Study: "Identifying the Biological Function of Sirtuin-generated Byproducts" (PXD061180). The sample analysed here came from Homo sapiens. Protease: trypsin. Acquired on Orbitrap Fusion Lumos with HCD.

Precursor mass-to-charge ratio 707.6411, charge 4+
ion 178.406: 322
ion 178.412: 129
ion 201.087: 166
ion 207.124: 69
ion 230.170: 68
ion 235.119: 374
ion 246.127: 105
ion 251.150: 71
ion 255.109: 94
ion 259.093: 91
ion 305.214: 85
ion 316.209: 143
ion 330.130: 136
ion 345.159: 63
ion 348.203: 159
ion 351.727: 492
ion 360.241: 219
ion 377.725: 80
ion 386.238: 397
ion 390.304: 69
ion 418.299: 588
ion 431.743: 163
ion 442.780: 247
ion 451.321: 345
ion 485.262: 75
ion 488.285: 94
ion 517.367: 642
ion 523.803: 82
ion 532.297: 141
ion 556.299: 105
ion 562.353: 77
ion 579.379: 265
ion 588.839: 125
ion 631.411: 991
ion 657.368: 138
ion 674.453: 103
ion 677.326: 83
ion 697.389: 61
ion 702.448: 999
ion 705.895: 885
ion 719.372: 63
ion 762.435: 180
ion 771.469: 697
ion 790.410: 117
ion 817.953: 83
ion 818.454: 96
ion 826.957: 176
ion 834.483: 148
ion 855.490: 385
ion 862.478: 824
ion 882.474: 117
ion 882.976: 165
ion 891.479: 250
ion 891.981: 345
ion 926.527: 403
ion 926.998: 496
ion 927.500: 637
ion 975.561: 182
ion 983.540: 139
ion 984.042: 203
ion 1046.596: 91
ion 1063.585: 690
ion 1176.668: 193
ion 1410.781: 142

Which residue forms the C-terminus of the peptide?
That is lysine (K).

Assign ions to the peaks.
b4 = 702.448 | b3 = 631.411 | y9++ = 705.895 | b5 = 862.478 | y6 = 1063.585 | b2 = 517.367 | y13++ iso1 = 927.500 | b1 = 418.299 | y13++ = 926.998 | y5 = 926.527 | y4 = 855.490 | internal-PH = 235.119 | y1 = 451.321 | y12++ iso1 = 891.981 | y2 = 579.379 | y12++ = 891.479 | y14++ iso1 = 984.042 | y7 = 1176.668 | b6 = 975.561 | y10++ = 762.435 | y11++ = 826.957 | internal-AE = 201.087 | y12-H2O++ iso1 = 882.976 | internal-LPH = 348.203 | a5 = 834.483 | y9 = 1410.781 | y6++ = 532.297 | y14++ = 983.540 | y8++ = 657.368 | internal-AEE = 330.130 | y7++ = 588.839 | y12-H2O++ = 882.474 | internal-PHIHA = 556.299 | a4 = 674.453 | y11-H2O++ iso1 = 818.454 | b7 = 1046.596 | internal-EE = 259.093 | tag ion = 305.214 | y11-H2O++ = 817.953 | y2-NH3 = 562.353 | internal-PHIH = 485.262 | internal-HI = 251.150 | a1 = 390.304 | internal-PH-CO = 207.124 | internal-AC(+57.02)L = 345.159

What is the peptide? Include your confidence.
- (+304.21)-LVNAC(+57.02)LAEELPHIHAFEQK(+304.21)	0.99

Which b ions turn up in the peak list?
b1, b2, b3, b4, b5, b6 and b7.

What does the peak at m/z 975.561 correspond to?
m/z 975.561 is labelled b6, which refers to the first 6 residues (LVNACL), charge 1+.

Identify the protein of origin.
BolA-like protein 2 (BOLA2, Q9H3K6), residues 55 to 73.

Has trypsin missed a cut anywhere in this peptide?
No, none.